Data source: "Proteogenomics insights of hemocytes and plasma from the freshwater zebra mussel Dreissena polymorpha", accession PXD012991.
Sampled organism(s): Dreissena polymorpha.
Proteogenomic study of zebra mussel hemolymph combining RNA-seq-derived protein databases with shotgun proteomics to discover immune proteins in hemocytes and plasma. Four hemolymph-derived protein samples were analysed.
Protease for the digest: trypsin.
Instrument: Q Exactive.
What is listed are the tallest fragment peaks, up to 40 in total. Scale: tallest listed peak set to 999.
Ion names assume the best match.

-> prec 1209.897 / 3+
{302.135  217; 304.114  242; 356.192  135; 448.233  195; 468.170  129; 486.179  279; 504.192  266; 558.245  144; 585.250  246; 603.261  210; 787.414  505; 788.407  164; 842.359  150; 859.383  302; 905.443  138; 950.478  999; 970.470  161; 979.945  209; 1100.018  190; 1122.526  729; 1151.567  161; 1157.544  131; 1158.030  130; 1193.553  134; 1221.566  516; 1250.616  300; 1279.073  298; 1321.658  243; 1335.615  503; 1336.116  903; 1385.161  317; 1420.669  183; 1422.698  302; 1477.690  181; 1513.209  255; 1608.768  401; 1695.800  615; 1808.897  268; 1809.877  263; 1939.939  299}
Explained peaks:
950.478,y7
1336.116,y24^2+ isotope
1122.526,y9
1695.800,y15
1221.566,y22^2+
787.414,y6
1335.615,y24^2+
1608.768,y14
1385.161,y25^2+
859.383,b9
1422.698,y12
1250.616,y10
1939.939,y17
1279.073,y23^2+
486.179,b5-18
1808.897,y16
504.192,b5
1513.209,y28^2+
585.250,b6-18
1321.658,y11
304.114,int(TSD)
302.135,b3
603.261,b6
448.233,y3
1100.018,y19^2+
1420.669,y26^2+
1477.690,y27^2+
970.470,y17^2+
842.359,b9-17
356.192,int(VANA)
1157.544,y20^2+
Best candidate: AETSDVANAVLDGADC(cam)VMLSGETAKGDYPLEC(cam)LR, 0.99
Mods: carbamidomethylation on C16 and carbamidomethylation on C32
Calculated mass: 3626.6539 Da
Share of listed intensity explained: 88%
Backbone bonds with an ion: 22 of 33
Organism: Dreissena polymorpha
Order not shown by the fragments: A1-T3, S4-D5, G13-A14, C16-V17, G21-E22, G26-D27, P29-E31, C32-R34